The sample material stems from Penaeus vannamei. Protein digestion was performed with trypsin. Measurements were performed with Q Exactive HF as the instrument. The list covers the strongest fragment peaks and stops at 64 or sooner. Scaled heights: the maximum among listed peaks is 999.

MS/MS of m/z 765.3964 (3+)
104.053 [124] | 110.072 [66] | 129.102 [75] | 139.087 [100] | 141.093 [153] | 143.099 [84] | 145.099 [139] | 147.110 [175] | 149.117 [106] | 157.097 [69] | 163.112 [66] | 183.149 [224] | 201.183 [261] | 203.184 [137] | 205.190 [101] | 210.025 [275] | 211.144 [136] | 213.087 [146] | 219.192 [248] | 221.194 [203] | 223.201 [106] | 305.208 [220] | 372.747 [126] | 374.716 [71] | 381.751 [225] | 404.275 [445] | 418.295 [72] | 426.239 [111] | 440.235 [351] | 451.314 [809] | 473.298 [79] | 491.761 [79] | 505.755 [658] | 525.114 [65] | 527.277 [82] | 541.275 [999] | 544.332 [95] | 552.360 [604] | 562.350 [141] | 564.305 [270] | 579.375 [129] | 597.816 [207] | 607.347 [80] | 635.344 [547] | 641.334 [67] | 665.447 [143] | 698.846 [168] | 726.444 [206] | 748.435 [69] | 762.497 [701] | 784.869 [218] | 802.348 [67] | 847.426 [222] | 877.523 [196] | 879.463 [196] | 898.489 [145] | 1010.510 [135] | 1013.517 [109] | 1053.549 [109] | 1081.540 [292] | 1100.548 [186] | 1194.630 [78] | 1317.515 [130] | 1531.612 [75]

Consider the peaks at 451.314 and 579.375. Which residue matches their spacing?
Gap: 128.061 | Match: glutamine (Q) | Residue mass: 128.059

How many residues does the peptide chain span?
Peptide length = 15 residues.

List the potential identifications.
  [+304.2054]-RSEAMMALSDGDFQK[+304.2054] | 99%

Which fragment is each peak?
541.28	b7 2+
451.31	y1
505.76	b6 2+
440.24	b5 2+
1081.54	b7
784.87	b12 2+
597.82	b8 2+
726.44	y3
879.46	b5
1100.55	y7
698.85	b10 2+
898.49	y5
562.35	y2-NH3
1010.51	b6
579.38	y2
104.05	immonium M
1053.55	a7
1013.52	y6
1194.63	b8
374.72	b4 2+
641.33	b9 2+

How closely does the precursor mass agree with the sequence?
By calculation the m/z is 765.3958, which means an error of +0.8 ppm.

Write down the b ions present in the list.
b4, b5, b6, b7, b8, b9, b10 and b12.